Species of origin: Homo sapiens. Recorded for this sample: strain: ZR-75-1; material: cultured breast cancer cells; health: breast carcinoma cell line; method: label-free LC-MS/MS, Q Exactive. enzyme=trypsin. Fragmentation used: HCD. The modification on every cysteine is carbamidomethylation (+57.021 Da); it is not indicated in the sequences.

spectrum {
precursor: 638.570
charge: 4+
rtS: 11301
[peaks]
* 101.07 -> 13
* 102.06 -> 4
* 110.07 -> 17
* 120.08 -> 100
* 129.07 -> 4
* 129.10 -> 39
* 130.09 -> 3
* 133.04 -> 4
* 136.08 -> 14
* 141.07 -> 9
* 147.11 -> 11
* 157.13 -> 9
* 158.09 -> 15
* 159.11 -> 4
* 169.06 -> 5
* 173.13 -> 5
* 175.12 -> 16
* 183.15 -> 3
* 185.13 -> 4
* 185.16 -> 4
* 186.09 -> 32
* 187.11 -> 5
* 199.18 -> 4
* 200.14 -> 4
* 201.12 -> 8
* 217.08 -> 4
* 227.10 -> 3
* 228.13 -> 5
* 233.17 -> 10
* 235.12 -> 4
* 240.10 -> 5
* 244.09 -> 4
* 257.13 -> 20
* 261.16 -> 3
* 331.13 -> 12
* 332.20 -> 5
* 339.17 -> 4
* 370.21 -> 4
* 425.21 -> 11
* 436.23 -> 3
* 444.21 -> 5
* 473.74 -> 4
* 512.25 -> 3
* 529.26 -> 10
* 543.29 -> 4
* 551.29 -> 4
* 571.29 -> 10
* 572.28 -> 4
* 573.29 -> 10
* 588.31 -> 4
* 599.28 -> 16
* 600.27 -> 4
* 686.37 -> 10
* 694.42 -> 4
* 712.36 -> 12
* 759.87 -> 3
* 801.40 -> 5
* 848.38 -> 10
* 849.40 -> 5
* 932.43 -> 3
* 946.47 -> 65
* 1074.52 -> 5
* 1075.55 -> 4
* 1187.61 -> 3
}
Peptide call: NAALFALGQFSEN(deam)LQPHISSYSR (0.80); alternatively NAALFALGQ(deam)FSENLQPHISSYSR (0.10); alternatively NAALFALGQFSENLQ(deam)PHISSYSR (0.05)
These differ only in where the modification sits.
Source protein: Importin-4 (IPO4, Q8TEX9)
Residues: 412-434
Species: Homo sapiens
Fragment annotation (first sequence): 175.12 is y1 +R, 425.21 is y3 +YS, 512.25 is y4 +S, 599.28 is y5 +S, 712.36 is y6 +I, 946.47 is y8 +PH, 473.74 is y8 2+, 1187.61 is y10 +LQ, 759.87 is y13 2+ +SEN(deam), 186.09 is b2 +NA, 257.13 is b3 +A, 370.21 is b4 +L, 588.31 is b6 +FA, 529.26 is y9-NH3 2+, 169.06 is b2-NH3, 240.10 is b3-NH3, 571.29 is b6-NH3, 158.09 is a2, 157.13 is int AL-CO, 173.13 is int IS-CO, 185.13 is int AL, 201.12 is int IS, 217.08 is int SE, 233.17 is int LF-CO, 235.12 is int PH, 261.16 is int LF, 332.20 is int ALF, 101.07 is immonium Q, 102.06 is immonium E, 110.07 is immonium H, 120.08 is immonium F, 136.08 is immonium Y